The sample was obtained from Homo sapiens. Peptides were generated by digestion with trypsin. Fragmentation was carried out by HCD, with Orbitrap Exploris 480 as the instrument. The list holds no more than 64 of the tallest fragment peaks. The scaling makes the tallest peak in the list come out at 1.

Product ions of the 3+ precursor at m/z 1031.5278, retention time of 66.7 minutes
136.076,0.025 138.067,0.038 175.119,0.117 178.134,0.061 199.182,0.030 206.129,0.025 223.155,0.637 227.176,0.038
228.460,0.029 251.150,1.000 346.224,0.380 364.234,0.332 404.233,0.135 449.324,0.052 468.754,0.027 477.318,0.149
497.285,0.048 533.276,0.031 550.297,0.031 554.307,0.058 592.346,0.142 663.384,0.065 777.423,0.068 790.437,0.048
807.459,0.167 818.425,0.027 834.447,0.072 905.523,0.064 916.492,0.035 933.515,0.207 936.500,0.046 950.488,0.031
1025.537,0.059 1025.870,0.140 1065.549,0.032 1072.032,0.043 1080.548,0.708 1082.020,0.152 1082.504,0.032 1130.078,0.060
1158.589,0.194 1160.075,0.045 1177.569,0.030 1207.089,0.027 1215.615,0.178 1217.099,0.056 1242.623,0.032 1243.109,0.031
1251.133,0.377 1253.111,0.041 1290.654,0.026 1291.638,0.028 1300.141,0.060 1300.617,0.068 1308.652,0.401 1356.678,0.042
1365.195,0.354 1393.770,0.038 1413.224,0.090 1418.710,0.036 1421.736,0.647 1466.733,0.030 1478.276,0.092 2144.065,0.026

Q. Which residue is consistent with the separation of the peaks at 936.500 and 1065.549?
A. The observed gap, 129.049, agrees with the residue mass of glutamate (E), 129.043.

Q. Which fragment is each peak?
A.
y1 +R	175.119
y4 +PPQ	497.285
y5 +G	554.307
y7 +PR	807.459
y7^2	404.233
y8 +E	936.500
y8^2	468.754
y9 +E	1065.549
y9^2	533.276
y14^2	818.425
y16^2 +TY	950.488
y18^2 +PY	1080.548
y19^2 +V	1130.078
y20^2 +G	1158.589
y21^2 +N	1215.615
y22^2 +A	1251.133
y23^2 +D	1308.652
y24^2 +I	1365.195
y25^2 +L	1421.736
y26^2 +L	1478.276
b2 +HL	251.150
b3 +L	364.234
b4 +I	477.318
b5 +D	592.346
b6 +A	663.384
b7 +N	777.423
b8 +G	834.447
b9 +V	933.515
y7-NH3	790.437
y10-NH3	1177.569
y11-NH3	1290.654
y12-NH3	1418.710
y18-NH3^2	1072.032
y21-NH3^2	1207.089
y22-NH3^2	1242.623
y23-NH3^2	1300.141
y24-NH3^2	1356.678
y25-NH3^2	1413.224
b3-H2O	346.224
b9-NH3	916.492
a2	223.155
a4	449.324
a9	905.523
parent-H2O^3	1025.537
parent-NH3^3	1025.870
internal LL-CO	199.182
internal LL	227.176
imm. Y	136.076

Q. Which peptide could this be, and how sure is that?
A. HLLIDANGVPYTYTVQLEEEPRGPPQR
ID confidence: 0.99

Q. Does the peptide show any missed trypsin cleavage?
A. The chain stayed uncut after R22, which makes 1.

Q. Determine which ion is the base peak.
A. It is b2 at m/z 251.150: the first 2 residues (HL), charge 1+.

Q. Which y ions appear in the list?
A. y1, y4, y5, y7, y8, y9, y14, y16, y18, y19, y20, y21, y22, y23, y24, y25 and y26.

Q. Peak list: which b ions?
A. b2, b3, b4, b5, b6, b7, b8 and b9.